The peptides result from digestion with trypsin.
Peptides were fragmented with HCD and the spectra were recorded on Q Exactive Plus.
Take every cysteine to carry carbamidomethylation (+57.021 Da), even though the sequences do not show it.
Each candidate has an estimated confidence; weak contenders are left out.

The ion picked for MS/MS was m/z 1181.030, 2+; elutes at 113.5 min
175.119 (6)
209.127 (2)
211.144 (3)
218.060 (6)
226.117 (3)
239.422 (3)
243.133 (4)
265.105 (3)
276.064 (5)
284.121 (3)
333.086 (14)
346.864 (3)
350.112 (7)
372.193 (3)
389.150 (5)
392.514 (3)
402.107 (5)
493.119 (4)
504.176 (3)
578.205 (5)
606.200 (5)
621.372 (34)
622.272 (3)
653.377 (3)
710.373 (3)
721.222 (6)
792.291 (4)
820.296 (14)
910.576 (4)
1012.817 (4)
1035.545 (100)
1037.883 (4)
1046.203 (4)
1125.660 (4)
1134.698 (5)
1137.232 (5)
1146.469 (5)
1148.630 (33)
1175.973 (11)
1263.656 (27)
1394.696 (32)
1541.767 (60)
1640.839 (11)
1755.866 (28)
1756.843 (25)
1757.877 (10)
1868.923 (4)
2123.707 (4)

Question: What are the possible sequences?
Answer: GCDCIDVFMDIPTTDGYLLR
Confidence in the match: 0.99

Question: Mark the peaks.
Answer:
| m/z | ion |
|---|---|
| 175.119 | y1+ |
| 621.372 | y5+ |
| 1035.545 | y9+ |
| 1148.630 | y10+ |
| 1263.656 | y11+ |
| 1394.696 | y12+ |
| 1541.767 | y13+ |
| 1640.839 | y14+ |
| 1755.866 | y15+ |
| 218.060 | b2+ |
| 333.086 | b3+ |
| 493.119 | b4+ |
| 606.200 | b5+ |
| 721.222 | b6+ |
| 820.296 | b7+ |
| 578.205 | a5+ |
| 211.144 | internal IP |
| 276.064 | internal CD |
| 389.150 | internal DCI |
| 504.176 | internal DCID |

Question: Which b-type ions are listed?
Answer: b2, b3, b4, b5, b6 and b7.